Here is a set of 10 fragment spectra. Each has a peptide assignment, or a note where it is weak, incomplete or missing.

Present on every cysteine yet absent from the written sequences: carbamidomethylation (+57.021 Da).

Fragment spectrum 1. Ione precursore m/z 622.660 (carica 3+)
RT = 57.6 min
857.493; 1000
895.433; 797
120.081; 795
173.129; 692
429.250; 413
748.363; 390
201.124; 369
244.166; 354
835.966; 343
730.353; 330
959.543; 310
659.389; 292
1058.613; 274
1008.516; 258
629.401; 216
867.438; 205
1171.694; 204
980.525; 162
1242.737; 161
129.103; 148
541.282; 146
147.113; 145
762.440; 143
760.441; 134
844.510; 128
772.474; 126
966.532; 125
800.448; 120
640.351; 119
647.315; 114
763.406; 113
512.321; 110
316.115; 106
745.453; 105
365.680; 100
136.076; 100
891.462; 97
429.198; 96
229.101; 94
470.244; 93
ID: RVDFETFLPMLQAVAK at M+1 (confidence 90%)
Theoretical neutral mass: 1863.9917 Da; Matched intensity: 60%; Order not shown by the fragments: R1-E5, L11-A15
Interpreted peaks:
ion	m/z
imm(F)	120.081
y1-H2O	129.103
y1	147.113
y2-NH3	201.124
internal PM	229.101
b6-H2O++	365.680
y8++	429.250
internal PMLQ	470.244
internal PMLQA	541.282
y6	629.401
internal PMLQAV	640.351
b5	647.315
b6-H2O	730.353
b6	748.363
y7	760.441
y8	857.493
a7	867.438
b7	895.433
a8	980.525
b8	1008.516

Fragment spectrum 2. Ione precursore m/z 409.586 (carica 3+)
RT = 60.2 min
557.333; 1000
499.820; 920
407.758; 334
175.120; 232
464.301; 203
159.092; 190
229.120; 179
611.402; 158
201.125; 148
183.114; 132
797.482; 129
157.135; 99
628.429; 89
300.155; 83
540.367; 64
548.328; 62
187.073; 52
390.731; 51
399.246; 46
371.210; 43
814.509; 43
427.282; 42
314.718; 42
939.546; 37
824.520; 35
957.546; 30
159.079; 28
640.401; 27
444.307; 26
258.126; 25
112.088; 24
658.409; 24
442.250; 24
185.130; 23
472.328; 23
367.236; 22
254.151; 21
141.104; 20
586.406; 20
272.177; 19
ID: LDALWALLRR (confidence 99%)
Theoretical neutral mass: 1225.7295 Da; Matched intensity: 90%; Order not shown by the fragments: A6-L7, L8-R9
Interpreted peaks:
ion	m/z
imm(R-NH3)	112.088
internal AL-CO	157.135
internal DA-CO	159.079
imm(W)	159.092
y1	175.120
internal AL	185.130
internal DA	187.073
a2	201.125
b2	229.120
internal WA	258.126
b3	300.155
y5++	314.718
internal ALW	371.210
y6-NH3++	399.246
y6++	407.758
y3-NH3	427.282
internal ALWA	442.250
y3	444.307
y7++	464.301
y8++	499.820
y4-NH3	540.367
y9-H2O++	548.328
y9++	557.333
y5-NH3	611.402
y5	628.429
y6-NH3	797.482
y6	814.509

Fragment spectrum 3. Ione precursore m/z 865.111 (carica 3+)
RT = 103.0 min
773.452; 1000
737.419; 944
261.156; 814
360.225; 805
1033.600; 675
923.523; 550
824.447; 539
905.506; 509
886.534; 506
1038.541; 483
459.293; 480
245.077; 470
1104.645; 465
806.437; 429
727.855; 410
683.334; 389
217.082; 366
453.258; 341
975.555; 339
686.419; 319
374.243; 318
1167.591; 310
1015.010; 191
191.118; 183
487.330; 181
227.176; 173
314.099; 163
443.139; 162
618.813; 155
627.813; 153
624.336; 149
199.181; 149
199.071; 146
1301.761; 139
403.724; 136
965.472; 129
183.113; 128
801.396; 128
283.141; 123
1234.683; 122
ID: (+42.01)-M(+15.99)AQLLDLSVDESEAFLSNLVVNK (confidence 90%)
Theoretical neutral mass: 2592.2993 Da; Matched intensity: 36%; Order not shown by the fragments: M1-E13, N18-L19, N22-K23
Interpreted peaks:
ion	m/z
y2	261.156
y3	360.225
y4	459.293
y6	686.419
y7	773.452
y8	886.534
y9	1033.600
y10	1104.645

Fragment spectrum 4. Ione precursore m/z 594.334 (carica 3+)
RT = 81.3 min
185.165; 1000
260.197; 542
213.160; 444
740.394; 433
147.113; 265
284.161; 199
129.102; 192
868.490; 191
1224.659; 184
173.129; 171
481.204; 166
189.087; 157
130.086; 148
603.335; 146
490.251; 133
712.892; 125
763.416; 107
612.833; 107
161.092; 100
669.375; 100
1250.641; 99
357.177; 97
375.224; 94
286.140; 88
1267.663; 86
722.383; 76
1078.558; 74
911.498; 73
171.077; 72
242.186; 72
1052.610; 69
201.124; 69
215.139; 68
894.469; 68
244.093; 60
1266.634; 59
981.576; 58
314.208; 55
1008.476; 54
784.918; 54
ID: (+43.01)-VLTSLGDAIKHLDDLK (confidence 99%)
Theoretical neutral mass: 1779.9731 Da; Matched intensity: 64%; Order not shown by the fragments: V1-L2, G6-D7
Interpreted peaks:
ion	m/z
y1-H2O	129.102
y1-NH3	130.086
y1	147.113
internal TS-CO	161.092
internal TS-H2O	171.077
internal SL-CO	173.129
internal TS	189.087
internal SL	201.124
internal LT	215.139
y2-H2O	242.186
internal GDA	244.093
y2	260.197
internal LGD	286.140
internal LGDA	357.177
y3	375.224
internal HLDD	481.204
y4	490.251
y5	603.335
y11++	612.833
y12++	669.375
y13++	712.892
y6-H2O	722.383
y6	740.394
y14++	763.416
y7	868.490
y8	981.576
y9	1052.610
y11	1224.659

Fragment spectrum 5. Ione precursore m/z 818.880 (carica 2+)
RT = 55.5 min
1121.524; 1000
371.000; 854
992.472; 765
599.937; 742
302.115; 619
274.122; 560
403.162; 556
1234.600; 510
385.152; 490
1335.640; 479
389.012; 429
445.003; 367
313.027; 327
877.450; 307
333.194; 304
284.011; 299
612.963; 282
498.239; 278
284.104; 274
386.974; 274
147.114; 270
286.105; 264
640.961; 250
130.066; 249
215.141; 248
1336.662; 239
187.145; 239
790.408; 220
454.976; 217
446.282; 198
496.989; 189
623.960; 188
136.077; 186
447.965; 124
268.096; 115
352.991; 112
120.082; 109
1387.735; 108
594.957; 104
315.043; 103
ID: DWTLEDSSQELWK (confidence 90%)
Theoretical neutral mass: 1635.7417 Da; Matched intensity: 54%; Order not shown by the fragments: D1-W2, S8-E10
Interpreted peaks:
ion	m/z
y1	147.114
internal TL-CO	187.145
internal TL	215.141
a2	274.122
b2-H2O	284.104
b2	302.115
y2	333.194
b3-H2O	385.152
b3	403.162
y3	446.282
b4-H2O	498.239
y6	790.408
y7	877.450
y8	992.472
y9	1121.524
y10	1234.600
y11	1335.640

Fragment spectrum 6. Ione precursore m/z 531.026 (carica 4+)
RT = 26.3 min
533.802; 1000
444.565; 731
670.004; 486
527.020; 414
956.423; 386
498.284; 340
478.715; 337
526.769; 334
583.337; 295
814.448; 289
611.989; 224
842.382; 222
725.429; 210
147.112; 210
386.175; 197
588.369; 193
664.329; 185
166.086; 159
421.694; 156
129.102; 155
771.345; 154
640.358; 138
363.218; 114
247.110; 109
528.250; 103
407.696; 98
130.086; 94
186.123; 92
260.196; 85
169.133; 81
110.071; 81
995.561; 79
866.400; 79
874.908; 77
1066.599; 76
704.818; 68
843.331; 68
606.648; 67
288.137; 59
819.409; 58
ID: (+43.01)-IMRPDDANVAGNVHGGTILK (confidence 99%)
Theoretical neutral mass: 2120.0797 Da; Matched intensity: 70%; Order not shown by the fragments: I1-M2, R3-D6, G11-V13, G15-T17
Interpreted peaks:
ion	m/z
imm(H)	110.071
a1	129.102
y1-NH3	130.086
y1	147.112
y2	260.196
b2	288.137
y7++	363.218
b6++	386.175
b7++	421.694
b8++	478.715
y10++	498.284
precursor-NH3++++	526.769
precursor-NH3++++ M+1	527.020
b9++	528.250
y11++	533.802
y12++	583.337
y6	588.369
y18+++	611.989
y13++	640.358
y7	725.429
b6	771.345
b7	842.382
b17-NH3++	866.400
b17++	874.908
b8	956.423
y10	995.561
y11	1066.599

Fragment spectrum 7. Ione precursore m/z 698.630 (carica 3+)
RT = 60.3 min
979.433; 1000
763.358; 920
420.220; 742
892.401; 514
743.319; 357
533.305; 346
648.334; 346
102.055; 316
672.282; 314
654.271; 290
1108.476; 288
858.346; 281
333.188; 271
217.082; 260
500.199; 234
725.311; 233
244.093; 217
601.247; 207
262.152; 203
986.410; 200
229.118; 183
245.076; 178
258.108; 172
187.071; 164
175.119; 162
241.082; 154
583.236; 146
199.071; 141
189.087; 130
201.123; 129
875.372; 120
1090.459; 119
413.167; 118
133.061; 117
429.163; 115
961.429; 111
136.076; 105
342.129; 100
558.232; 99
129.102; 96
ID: SPDEATAADQESEDDLSASR (confidence 98%)
Theoretical neutral mass: 2092.8669 Da; Matched intensity: 94%; Order not shown by the fragments: S1-E4
Interpreted peaks:
ion	m/z
imm(E)	102.055
y1	175.119
internal AD	187.071
internal ES-CO	189.087
internal ES-H2O	199.071
internal LS	201.123
internal ES	217.082
internal DL	229.118
internal DQ	244.093
internal DE	245.076
internal QE	258.108
y2	262.152
y3	333.188
internal PDE	342.129
internal PDEA	413.167
y4	420.220
b4	429.163
b5	500.199
y5	533.305
b6-H2O	583.236
b6	601.247
y6	648.334
b7-H2O	654.271
b7	672.282
b8-H2O	725.311
b8	743.319
y7	763.358
b9	858.346
y8-NH3	875.372
y8	892.401
y9-H2O	961.429
y9	979.433
b10	986.410
y10-H2O	1090.459
y10	1108.476

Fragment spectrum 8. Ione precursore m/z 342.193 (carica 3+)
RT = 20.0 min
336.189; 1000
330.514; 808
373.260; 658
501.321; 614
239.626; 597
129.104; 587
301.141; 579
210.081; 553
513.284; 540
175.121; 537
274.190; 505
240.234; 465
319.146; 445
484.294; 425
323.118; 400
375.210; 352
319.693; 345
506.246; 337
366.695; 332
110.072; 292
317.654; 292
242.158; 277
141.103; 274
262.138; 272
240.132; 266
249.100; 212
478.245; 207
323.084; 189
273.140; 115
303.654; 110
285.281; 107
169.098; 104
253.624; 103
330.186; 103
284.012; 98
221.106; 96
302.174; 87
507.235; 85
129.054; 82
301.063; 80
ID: EKEHQVVR (confidence 99%)
Theoretical neutral mass: 1023.5461 Da; Matched intensity: 40%; Order not shown by the fragments: E1-E3
Interpreted peaks:
ion	m/z
imm(H)	110.072
y1	175.121
b4-H2O++	253.624
y2	274.190
b5-H2O++	317.654
y5++	319.693
precursor-H2O+++	336.189
y3	373.260
y6-H2O++	375.210
y4-NH3	484.294
y4	501.321
b4-H2O	506.246

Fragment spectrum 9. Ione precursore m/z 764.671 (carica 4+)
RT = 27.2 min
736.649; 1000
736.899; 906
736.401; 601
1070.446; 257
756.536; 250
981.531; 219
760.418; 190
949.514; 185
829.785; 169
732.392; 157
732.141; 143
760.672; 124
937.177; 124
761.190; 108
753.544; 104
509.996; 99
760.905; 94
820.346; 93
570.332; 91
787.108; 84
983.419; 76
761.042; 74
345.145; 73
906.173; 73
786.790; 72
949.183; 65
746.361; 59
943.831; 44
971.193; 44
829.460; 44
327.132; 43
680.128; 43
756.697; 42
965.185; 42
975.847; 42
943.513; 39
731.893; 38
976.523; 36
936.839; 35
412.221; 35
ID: IPEETEEPIRPRPPRPKPTHQPPQTK (confidence 60%)
Interpreted peaks:
ion	m/z
y5	570.332
y25++++	736.401
y25++++ M+1	736.649
y25++++ M+2	736.899
precursor-NH3++++	760.418
precursor-NH3++++ M+1	760.672
b21+++	829.460
y23+++	906.173
b24+++	936.839
y24+++	949.183
y24+++ M+1	949.514
y25+++	981.531

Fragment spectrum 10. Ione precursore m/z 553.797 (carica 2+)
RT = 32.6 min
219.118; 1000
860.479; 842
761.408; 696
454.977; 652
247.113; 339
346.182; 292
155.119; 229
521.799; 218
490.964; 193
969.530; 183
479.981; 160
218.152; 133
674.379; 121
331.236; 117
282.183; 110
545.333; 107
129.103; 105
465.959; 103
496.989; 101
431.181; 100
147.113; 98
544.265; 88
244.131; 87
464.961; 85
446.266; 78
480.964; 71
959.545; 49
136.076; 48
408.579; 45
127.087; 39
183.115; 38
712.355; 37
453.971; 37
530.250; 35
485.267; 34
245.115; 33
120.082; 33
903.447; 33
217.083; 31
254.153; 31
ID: M(+15.99)VVSEVDIAK (confidence 99%)
Theoretical neutral mass: 1105.5689 Da; Matched intensity: 66%; Order not shown by the fragments: none
Interpreted peaks:
ion	m/z
y1-H2O	129.103
y1	147.113
b2-CH4SO	183.115
internal SE	217.083
y2	218.152
a2	219.118
b2	247.113
b3-CH4SO	282.183
y3	331.236
b3	346.182
internal SEVD	431.181
y4	446.266
precursor-CH4SO++	521.799
y5	545.333
y6	674.379
b7-CH4SO	712.355
y7	761.408
y8	860.479
y9	959.545

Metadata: Organism: Homo sapiens. Cleaved with trypsin. Fragmentation mode: HCD.